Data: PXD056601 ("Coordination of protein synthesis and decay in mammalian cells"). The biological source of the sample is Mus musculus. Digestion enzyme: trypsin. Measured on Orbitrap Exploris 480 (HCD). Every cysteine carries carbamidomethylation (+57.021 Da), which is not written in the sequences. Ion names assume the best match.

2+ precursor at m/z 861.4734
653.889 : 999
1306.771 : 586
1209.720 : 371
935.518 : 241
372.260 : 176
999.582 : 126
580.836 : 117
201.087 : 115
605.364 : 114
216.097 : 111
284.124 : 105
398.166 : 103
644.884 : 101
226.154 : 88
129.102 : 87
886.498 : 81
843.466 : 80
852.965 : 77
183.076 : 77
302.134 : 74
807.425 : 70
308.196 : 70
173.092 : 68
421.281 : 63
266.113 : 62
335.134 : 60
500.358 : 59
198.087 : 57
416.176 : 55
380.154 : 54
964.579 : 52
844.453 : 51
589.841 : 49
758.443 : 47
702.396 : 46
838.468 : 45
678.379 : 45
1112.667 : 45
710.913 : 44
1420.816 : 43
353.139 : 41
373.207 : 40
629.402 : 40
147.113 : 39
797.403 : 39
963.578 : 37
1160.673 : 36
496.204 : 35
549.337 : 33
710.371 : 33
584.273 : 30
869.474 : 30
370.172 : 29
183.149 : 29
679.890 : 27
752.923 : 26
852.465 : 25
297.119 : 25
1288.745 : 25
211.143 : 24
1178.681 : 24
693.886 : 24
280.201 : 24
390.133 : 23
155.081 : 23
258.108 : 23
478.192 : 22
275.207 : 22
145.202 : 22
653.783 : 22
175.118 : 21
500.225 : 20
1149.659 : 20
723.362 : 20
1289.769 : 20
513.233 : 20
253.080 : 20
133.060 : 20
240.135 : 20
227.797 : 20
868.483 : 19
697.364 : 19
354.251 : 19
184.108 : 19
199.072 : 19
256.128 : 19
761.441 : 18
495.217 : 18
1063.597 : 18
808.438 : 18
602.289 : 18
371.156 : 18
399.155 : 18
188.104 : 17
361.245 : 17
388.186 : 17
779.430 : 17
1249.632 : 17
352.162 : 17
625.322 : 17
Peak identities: 147.113 [y1], 275.207 [y2], 372.260 [y3], 500.358 [y4], 629.402 [y5], 758.443 [y6], 886.498 [y7], 999.582 [y8], 1112.667 [y9], 1209.720 [y10], 605.364 [y10^2], 1306.771 [y11], 653.889 [y11^2], 1420.816 [y12], 710.913 [y12^2], 761.441 [y13^2], 201.087 [b2], 302.134 [b3], 416.176 [b4], 513.233 [b5], 723.362 [b7], 129.102 [y1-H2O], 354.251 [y3-H2O], 868.483 [y7-H2O], 869.474 [y7-NH3], 644.884 [y11-H2O^2], 702.396 [y12-NH3^2], 752.923 [y13-NH3^2], 183.076 [b2-H2O], 284.124 [b3-H2O], 398.166 [b4-H2O], 399.155 [b4-NH3], 495.217 [b5-H2O], 496.204 [b5-NH3], 173.092 [a2], 388.186 [a4], 852.465 [prec-H2O^2], 852.965 [prec-NH3^2], 183.149 [internal-PI-CO], 188.104 [internal-TN-CO], 198.087 [internal-TN-H2O], 211.143 [internal-PI], 216.097 [internal-TN], 226.154 [internal-KP], 258.108 [internal-QE], 308.196 [internal-PPI], 421.281 [internal-PPII], 549.337 [internal-PPIIQ], 678.379 [internal-PPIIQE], 710.371 [internal-PIIQEE]
Possible identities: {"EATNPPIIQEEKPKK": "99%"}
Formula: C76H128N20O25 | Theoretical neutral mass: 1720.9359 Da | Intensity explained: 72% | Order not fixed by the main ion series: E1-A2